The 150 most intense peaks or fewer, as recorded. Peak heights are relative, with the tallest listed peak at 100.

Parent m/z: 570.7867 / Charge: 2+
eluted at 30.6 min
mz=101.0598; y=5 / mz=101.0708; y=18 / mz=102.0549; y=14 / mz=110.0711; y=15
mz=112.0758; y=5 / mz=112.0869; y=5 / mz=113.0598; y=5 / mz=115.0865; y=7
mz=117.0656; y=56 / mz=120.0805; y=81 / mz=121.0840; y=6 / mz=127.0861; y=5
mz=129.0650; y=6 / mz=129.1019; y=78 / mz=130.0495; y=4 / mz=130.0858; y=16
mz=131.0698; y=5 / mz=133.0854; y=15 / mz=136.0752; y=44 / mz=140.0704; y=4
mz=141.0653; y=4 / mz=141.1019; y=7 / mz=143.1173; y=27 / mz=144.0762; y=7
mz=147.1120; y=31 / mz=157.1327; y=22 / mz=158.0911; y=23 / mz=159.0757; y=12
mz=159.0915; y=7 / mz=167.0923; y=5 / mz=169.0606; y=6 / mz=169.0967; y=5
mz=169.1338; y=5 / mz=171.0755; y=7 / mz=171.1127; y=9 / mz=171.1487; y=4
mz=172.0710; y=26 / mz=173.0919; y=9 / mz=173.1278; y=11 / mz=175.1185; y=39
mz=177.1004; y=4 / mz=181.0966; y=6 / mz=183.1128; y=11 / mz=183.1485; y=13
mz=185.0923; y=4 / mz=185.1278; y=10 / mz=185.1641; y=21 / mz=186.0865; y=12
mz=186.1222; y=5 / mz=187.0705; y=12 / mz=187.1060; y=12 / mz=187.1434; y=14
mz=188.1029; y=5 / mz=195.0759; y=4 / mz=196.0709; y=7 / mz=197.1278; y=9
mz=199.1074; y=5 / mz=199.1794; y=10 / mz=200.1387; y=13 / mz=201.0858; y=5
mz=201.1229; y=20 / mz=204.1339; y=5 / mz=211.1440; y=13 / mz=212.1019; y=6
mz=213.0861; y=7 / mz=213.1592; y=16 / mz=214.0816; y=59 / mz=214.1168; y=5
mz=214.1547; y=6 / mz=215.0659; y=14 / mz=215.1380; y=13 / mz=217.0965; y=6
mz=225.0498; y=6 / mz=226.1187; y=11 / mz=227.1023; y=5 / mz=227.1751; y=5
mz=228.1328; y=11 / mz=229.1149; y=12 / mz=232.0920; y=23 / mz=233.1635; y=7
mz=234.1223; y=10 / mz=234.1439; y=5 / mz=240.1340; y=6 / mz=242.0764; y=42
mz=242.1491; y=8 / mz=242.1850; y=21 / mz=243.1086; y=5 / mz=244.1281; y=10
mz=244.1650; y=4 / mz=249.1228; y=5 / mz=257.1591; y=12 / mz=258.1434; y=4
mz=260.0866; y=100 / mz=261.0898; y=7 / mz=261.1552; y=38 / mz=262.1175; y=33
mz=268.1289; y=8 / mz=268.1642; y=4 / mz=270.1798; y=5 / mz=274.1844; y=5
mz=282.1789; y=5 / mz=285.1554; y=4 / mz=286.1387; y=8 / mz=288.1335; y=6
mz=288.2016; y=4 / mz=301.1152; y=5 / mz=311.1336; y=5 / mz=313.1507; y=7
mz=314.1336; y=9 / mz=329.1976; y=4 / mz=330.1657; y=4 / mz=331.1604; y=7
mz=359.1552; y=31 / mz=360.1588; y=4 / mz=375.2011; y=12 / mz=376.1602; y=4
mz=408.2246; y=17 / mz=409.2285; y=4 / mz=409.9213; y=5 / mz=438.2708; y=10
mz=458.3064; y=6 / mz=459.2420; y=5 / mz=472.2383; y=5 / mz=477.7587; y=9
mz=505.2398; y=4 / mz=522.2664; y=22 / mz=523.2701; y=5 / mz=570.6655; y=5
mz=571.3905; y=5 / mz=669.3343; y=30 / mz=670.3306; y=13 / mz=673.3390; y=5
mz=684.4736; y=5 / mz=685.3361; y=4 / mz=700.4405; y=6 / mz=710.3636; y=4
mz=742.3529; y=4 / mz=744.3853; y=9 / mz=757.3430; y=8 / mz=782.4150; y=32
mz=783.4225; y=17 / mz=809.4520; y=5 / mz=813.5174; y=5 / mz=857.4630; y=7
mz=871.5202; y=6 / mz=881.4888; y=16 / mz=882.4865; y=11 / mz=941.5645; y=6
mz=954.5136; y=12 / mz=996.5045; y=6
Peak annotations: 117.07: a1 | 120.08: imm. F | 121.08: imm. F iso1 | 129.10: y1-18 | 130.09: y1-17 | 147.11: y1 | 232.09: a2 | 242.08: b2-18 | 244.13: y2-17 | 260.09: b2 | 261.09: b2 iso1 | 261.16: y2 | 331.16: a3 | 359.16: b3 | 360.16: b3 iso1 | 375.20: internal LFN | 376.16: internal NFN | 408.22: y3 | 409.23: y3 iso1 | 472.24: b4 | 505.24: y4-17 | 522.27: y4 | 523.27: y4 iso1 | 669.33: y5 | 782.42: y6 | 783.42: y6 iso1 | 881.49: y7 | 882.49: y7 iso1 | 996.50: y8
Possible sequences:
1) (cam)-SDVLFNFNK (strong)
Modifications: carbamidomethylation on the N-terminus
Molecular formula: C52H77N13O16
Theoretical neutral mass: 1139.5611 Da
Cleavages seen: 8 of 8
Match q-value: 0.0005
Precursor neutral mass: 1139.559 Da
Order not fixed by the main ion series: none

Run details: The digestion used trypsin. Setup: Q Exactive HF, HCD.